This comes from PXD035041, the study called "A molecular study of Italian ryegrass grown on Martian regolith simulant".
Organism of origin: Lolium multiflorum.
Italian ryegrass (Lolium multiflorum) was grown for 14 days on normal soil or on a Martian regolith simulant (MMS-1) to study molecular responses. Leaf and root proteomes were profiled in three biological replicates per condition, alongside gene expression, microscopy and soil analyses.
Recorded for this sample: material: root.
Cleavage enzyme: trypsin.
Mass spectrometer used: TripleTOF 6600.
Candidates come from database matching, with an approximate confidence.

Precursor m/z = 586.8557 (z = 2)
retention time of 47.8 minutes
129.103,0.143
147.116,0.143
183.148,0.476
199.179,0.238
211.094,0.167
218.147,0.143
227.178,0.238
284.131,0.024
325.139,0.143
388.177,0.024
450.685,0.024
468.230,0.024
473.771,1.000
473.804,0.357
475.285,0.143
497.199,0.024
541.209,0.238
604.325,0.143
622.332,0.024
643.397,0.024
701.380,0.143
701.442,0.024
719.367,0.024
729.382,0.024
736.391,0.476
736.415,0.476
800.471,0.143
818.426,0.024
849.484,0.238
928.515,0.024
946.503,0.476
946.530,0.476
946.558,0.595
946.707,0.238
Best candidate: LLPINFSGLAK
Confidence in the match: 0.99
PTMs: none
Molecular formula: C56H93N13O14
Mass error: +0.3 ppm
Matched intensity: 48%
Organism: Lolium multiflorum
Ion assignments:
147.12	y1
218.15	y2
475.29	y5
622.33	y6
736.39	y7
849.48	y8
946.53	y9
473.77	y9(2+)
227.18	b2
129.10	y1-18
604.33	y6-18
719.37	y7-17
928.52	y9-18
199.18	a2